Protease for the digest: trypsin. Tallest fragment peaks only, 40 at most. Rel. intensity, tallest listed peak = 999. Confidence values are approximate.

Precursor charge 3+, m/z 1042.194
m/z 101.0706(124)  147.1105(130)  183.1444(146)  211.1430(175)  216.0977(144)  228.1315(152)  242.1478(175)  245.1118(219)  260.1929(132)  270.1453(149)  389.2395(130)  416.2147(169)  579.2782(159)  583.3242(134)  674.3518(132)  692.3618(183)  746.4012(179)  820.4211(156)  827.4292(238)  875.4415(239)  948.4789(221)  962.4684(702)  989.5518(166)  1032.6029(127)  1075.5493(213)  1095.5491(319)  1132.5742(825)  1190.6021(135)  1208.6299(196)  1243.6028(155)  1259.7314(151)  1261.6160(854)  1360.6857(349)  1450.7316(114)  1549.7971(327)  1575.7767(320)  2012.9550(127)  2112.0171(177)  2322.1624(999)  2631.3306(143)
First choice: TSVQYLQQFIQNVSQVEGLSEDEIELK 99%
Modified residues: none | Molecular formula: C137H218N34O49 | Theoretical neutral mass: 3123.5612 Da | Matched intensity: 66% | Backbone bonds with an ion: 17 of 26 | Observed mass: 3123.560 Da | Residues the ladder does not order: T1-Q4, Q11-N12, S14-Q15, E21-I24, E25-L26
Peak assignments:
m/z 101.0706(124) [Q immonium]  147.1105(130) [y1]  183.1444(146) [?]  211.1430(175) [?]  216.0977(144) [internal SQ]  228.1315(152) [?]  242.1478(175) [internal LQ]  245.1118(219) [?]  260.1929(132) [?]  270.1453(149) [b3-H2O]  389.2395(130) [y3]  416.2147(169) [b4]  579.2782(159) [b5]  583.3242(134) [?]  674.3518(132) [b6-H2O]  692.3618(183) [b6]  746.4012(179) [?]  820.4211(156) [b7]  827.4292(238) [?]  875.4415(239) [y7]  948.4789(221) [b8]  962.4684(702) [y8]  989.5518(166) [?]  1032.6029(127) [?]  1075.5493(213) [y9]  1095.5491(319) [b9]  1132.5742(825) [y10]  1190.6021(135) [?]  1208.6299(196) [b10]  1243.6028(155) [y11-H2O]  1259.7314(151) [?]  1261.6160(854) [y11]  1360.6857(349) [y12]  1450.7316(114) [b12]  1549.7971(327) [b13]  1575.7767(320) [y14]  2012.9550(127) [?]  2112.0171(177) [?]  2322.1624(999) [?]  2631.3306(143) [?]